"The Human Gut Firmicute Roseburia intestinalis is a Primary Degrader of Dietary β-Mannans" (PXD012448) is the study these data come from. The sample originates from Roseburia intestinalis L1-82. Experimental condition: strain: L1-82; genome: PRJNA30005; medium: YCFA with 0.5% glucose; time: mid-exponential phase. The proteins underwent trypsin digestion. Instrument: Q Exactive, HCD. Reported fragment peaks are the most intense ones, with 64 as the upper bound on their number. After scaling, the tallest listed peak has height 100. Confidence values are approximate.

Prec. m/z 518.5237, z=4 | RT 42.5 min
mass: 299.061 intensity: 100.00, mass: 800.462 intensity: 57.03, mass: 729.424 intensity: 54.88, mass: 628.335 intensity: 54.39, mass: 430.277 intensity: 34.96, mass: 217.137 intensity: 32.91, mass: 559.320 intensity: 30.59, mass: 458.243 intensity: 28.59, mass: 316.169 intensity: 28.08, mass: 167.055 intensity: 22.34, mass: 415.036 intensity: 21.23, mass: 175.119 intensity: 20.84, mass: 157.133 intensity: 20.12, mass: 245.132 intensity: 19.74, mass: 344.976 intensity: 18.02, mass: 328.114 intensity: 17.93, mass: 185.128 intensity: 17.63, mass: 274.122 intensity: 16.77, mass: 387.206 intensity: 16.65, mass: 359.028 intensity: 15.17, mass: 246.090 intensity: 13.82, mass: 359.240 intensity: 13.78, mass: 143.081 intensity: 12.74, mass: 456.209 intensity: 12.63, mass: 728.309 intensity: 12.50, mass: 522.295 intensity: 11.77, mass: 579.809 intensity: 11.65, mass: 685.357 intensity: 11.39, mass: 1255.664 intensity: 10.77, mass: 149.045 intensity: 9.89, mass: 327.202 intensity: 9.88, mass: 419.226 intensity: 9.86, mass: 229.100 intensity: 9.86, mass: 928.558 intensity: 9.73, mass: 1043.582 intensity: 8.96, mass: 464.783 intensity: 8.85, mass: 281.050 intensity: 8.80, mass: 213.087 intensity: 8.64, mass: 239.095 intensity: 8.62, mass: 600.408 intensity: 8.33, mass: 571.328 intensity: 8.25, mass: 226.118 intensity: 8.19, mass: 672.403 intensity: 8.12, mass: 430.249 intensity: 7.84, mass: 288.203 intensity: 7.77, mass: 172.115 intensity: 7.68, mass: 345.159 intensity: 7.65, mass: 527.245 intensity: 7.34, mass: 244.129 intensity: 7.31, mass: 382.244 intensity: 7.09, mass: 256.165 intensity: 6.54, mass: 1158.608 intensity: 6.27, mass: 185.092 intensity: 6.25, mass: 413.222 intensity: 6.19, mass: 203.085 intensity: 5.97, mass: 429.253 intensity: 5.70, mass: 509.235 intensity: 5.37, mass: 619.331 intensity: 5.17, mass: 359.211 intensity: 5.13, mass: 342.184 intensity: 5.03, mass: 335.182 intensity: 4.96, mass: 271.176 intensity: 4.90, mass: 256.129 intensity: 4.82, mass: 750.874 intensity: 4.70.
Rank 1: AAMLAIMNPDDKAGLEAALR
Probability: 99%
Competing matches: nothing close
Precursor mass error: +2.7 ppm
Intensity explained: 70%
Bond coverage: 18 of 19
Observed mass: 2070.066 Da
Residues whose order the peaks leave open: none
What each peak is:
ion	m/z
y1+ +R	175.119
y2+ +L	288.203
y3+ +A	359.240
y4+ +A	430.277
y5+ +E	559.320
y6+ +L	672.403
y7+ +G	729.424
y8+ +A	800.462
y9+ +K	928.558
y9++	464.783
y10+ +D	1043.582
y10++	522.295
y11+ +D	1158.608
y11++	579.809
y12+ +P	1255.664
y12++	628.335
y12+++	419.226
y13++ +N	685.357
y14++ +M	750.874
b2+ +AA	143.081
b3+ +M	274.122
b4+ +L	387.206
b5+ +A	458.243
b6+ +I	571.328
y2-NH3+	271.176
y12-H2O++	619.331
a4+	359.211
a5+	430.249
internal LA-CO	157.133
internal PD-CO	185.092
internal LA	185.128
internal AM	203.085
internal PD	213.087
internal ML-CO	217.137
internal DK	244.129
internal ML	245.132
internal MN	246.090
internal AAL	256.165
internal AML	316.169
internal PDD	328.114
internal MLAI	429.253
internal PDDK	456.209
internal PDDKA	527.245